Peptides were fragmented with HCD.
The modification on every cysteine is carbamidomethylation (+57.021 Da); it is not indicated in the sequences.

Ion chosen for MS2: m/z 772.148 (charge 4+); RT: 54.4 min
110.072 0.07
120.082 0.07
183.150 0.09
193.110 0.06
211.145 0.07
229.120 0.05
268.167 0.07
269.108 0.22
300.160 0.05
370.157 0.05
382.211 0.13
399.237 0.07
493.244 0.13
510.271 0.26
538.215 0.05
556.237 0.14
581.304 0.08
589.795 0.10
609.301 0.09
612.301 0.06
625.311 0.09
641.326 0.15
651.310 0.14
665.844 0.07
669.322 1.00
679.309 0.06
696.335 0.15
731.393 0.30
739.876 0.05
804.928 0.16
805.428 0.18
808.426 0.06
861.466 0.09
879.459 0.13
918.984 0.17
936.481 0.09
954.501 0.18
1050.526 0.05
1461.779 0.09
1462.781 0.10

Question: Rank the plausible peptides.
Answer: {"HMTWIPLGNQADLFPEGTIRPVHDDIL": "99%"}

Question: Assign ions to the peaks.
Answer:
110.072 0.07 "imm(H)"
120.082 0.07 "imm(F)"
183.150 0.09 "int. IP-CO"
193.110 0.06 "none"
211.145 0.07 "int. IP"
229.120 0.05 "int. DL"
268.167 0.07 "int. PLG"
269.108 0.22 "b2"
300.160 0.05 "none"
370.157 0.05 "b3"
382.211 0.13 "int. PLGN"
399.237 0.07 "none"
493.244 0.13 "none"
510.271 0.26 "int. PLGNQ"
538.215 0.05 "none"
556.237 0.14 "b4"
581.304 0.08 "int. PLGNQA"
589.795 0.10 "b10^2+"
609.301 0.09 "none"
612.301 0.06 "y5"
625.311 0.09 "b11^2+"
641.326 0.15 "a5"
651.310 0.14 "b5-H2O"
665.844 0.07 "none"
669.322 1.00 "b5"
679.309 0.06 "none"
696.335 0.15 "none"
731.393 0.30 "y13^2+"
739.876 0.05 "none"
804.928 0.16 "y14^2+"
805.428 0.18 "y14^2+ 13C"
808.426 0.06 "y7"
861.466 0.09 "y15^2+"
879.459 0.13 "b7"
918.984 0.17 "y16^2+"
936.481 0.09 "b8"
954.501 0.18 "y17^2+"
1050.526 0.05 "b9"
1461.779 0.09 "y13"
1462.781 0.10 "y13 13C"

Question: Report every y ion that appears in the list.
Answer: y5, y7, y13, y14, y15, y16 and y17.

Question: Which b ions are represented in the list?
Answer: b2, b3, b4, b5, b7, b8, b9, b10 and b11.

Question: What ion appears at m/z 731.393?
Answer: The peak at m/z 731.393 is assigned to y13^2+, which represents the last 13 residues (PEGTIRPVHDDIL), charge 2+.